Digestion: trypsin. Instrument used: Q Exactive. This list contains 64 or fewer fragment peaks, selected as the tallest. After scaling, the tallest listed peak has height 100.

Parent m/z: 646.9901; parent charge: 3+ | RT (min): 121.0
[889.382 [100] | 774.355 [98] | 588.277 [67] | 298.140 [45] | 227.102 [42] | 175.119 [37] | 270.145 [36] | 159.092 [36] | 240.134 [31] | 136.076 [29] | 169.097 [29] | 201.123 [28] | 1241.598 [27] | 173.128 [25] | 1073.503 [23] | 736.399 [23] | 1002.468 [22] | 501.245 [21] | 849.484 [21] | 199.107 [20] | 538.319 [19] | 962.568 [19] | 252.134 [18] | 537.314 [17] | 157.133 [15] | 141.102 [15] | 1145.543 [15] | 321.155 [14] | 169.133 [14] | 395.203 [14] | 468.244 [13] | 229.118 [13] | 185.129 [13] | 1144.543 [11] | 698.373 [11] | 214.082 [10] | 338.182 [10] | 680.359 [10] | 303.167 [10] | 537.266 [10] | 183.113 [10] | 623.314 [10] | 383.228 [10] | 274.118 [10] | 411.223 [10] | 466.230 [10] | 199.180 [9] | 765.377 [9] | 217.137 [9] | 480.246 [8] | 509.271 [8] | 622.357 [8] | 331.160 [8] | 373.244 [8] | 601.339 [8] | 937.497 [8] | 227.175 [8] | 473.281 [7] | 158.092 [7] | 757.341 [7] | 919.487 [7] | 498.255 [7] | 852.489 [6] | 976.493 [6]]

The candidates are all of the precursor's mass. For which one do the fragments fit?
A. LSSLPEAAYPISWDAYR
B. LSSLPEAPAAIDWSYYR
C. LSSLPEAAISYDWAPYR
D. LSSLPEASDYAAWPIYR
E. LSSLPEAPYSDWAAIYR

Chosen: B (LSSLPEAPAAIDWSYYR). b and y ions matched to peaks: 5 for A, 13 for B, 5 for C, 5 for D and 6 for E.

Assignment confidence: almost certain
Annotation: {"y1": 175.119, "y2": 338.182, "y3": 501.245, "y4": 588.277, "y5": 774.355, "y6": 889.382, "y7": 1002.468, "y8": 1073.503, "y9": 1144.543, "y10": 1241.598, "b2": 201.123, "b7": 698.373, "b10": 937.497, "y1-NH3": 158.092, "y2-NH3": 321.155, "b2-H2O": 183.113, "b3-H2O": 270.145, "b4-H2O": 383.228, "b7-H2O": 680.359, "b10-H2O": 919.487, "a2": 173.128, "internal-AP-CO": 141.102, "internal-AI-CO": 157.133, "internal-AP": 169.097, "internal-AI": 185.129, "internal-PE-CO": 199.107, "internal-PE": 227.102, "internal-ID": 229.118, "internal-APA": 240.134, "internal-WS": 274.118, "internal-PEA": 298.140, "internal-LPEA": 411.223, "internal-PEAPA": 466.230, "internal-PAAID": 468.244, "internal-PEAPAA": 537.266, "immonium Y": 136.076, "immonium W": 159.092, "y9 isotope": 1145.543}